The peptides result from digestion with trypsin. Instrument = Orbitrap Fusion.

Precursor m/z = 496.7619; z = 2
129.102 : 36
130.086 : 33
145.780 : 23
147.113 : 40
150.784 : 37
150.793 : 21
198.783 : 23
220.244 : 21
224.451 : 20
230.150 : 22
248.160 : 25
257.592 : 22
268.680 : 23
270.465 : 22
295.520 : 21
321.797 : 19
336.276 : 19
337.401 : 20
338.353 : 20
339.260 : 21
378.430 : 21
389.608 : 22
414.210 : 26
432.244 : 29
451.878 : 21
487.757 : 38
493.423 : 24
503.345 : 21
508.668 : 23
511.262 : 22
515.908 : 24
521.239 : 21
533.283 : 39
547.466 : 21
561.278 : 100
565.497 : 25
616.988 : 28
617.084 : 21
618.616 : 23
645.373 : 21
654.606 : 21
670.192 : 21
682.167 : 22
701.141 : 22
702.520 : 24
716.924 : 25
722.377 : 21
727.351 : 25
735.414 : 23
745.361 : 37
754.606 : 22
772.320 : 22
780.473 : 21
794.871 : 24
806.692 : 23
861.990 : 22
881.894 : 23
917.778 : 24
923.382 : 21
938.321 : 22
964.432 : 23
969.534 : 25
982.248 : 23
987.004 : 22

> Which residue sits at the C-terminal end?
K = lysine.

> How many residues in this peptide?
Its length is 9 residues.

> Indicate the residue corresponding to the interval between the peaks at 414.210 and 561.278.
The step is 147.068; phenylalanine (F) has residue mass 147.068 and matches it.

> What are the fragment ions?
y1 +K 147.113
y2 +T 248.160
y4 +PS 432.244
b4 414.210
b5 +F 561.278
b7 +PS 745.361
y1-H2O 129.102
y1-NH3 130.086
y2-H2O 230.150
b7-H2O 727.351
a5 533.283
precursor-H2O^2 487.757

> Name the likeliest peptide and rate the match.
  RGEAFPSTK [very high, 99%]

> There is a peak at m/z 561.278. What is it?
The signal at m/z 561.278 corresponds to b5, namely the first 5 residues (RGEAF), charge 1+.

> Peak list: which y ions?
y1, y2 and y4.

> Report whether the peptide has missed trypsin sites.
The enzyme failed to cut after R1, giving a count of 1.